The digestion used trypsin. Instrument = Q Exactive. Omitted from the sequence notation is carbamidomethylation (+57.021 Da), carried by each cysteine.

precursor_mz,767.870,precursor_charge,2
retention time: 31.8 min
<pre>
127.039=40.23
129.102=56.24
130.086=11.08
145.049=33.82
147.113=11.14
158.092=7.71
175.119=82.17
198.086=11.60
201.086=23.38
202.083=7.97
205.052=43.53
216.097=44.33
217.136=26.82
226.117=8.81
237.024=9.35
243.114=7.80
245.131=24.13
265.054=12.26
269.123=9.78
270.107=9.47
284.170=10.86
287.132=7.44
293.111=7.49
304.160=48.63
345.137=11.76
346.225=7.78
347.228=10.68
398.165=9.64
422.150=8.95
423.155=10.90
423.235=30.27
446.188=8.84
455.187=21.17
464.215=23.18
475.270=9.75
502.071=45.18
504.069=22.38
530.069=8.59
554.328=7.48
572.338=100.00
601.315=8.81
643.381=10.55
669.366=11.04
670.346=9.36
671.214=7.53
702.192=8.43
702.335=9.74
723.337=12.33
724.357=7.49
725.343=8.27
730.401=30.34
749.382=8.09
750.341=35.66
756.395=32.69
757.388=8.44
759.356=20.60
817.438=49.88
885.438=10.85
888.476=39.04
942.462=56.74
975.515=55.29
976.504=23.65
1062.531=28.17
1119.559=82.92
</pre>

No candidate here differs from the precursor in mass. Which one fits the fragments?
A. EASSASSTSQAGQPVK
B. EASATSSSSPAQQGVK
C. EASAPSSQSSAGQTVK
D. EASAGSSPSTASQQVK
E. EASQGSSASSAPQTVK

EASQGSSASSAPQTVK (E). Matched fragment ions of the b and y series: 3 for A, 2 for B, 3 for C, 3 for D and 11 for E.

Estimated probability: 0.99
Fragment matches: y1-H2O 129.102, y1-NH3 130.086, y1 147.113, b2 201.086, internal-ASQ-H2O 269.123, b3-H2O 270.107, internal-ASQ 287.132, y3 347.228, b4-H2O 398.165, b5-H2O 455.187, y5-H2O 554.328, y5 572.338, y6 643.381, y7 730.401, precursor-NH3^2 759.356, y8 817.438, y9 888.476, y10 975.515, y11 1062.531, y12 1119.559